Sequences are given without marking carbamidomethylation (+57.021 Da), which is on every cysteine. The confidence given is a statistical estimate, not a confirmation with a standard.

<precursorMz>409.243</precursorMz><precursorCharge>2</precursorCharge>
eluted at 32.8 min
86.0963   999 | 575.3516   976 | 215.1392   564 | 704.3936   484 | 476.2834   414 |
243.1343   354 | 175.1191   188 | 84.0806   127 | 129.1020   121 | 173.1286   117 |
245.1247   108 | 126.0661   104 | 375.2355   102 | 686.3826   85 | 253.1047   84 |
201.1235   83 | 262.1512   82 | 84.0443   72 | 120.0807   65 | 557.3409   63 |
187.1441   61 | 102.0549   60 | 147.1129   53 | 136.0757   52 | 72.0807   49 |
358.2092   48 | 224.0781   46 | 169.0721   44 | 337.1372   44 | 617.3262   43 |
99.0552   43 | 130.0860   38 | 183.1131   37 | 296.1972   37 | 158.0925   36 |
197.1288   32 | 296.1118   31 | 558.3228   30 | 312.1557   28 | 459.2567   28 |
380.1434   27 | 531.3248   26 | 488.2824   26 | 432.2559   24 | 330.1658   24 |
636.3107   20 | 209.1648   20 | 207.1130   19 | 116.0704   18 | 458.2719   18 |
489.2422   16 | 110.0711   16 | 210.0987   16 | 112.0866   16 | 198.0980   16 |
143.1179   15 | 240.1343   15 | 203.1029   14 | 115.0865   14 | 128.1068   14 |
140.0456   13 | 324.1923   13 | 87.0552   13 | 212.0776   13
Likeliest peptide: IEVTISR
Estimated probability: 99%
Elemental formula: C35H64N10O12
Matched intensity: 79%
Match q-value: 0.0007
Protein: dihydropyrimidinase (KIW84_020585, A0A9D4Y6S0)
Residues: 482-488
Species: Pisum sativum
Peak labels: 72.0807: V immonium; 84.0443: E-H2O immonium; 86.0963: L/I immonium; 102.0549: E immonium; 112.0866: R-NH3 immonium; 158.0925: y1-NH3+; 173.1286: internal VT-CO; 175.1191: y1+; 183.1131: internal VT-H2O; 201.1235: internal VT; 215.1392: a2+; 243.1343: b2+; 245.1247: y2-NH3+; 262.1512: y2+; 312.1557: internal EVT-H2O; 324.1923: b3-H2O+; 330.1658: internal EVT; 358.2092: y3-NH3+; 375.2355: y3+; 458.2719: y4-H2O+; 459.2567: y4-NH3+; 476.2834: y4+; 557.3409: y5-H2O+; 558.3228: y5-NH3+; 575.3516: y5+; 686.3826: y6-H2O+; 704.3936: y6+

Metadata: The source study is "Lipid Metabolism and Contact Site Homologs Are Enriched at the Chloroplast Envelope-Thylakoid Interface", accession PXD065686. Source organism: Lathyrus oleraceus. The proteins were cleaved with trypsin. Mass spectrometer used: Orbitrap Eclipse.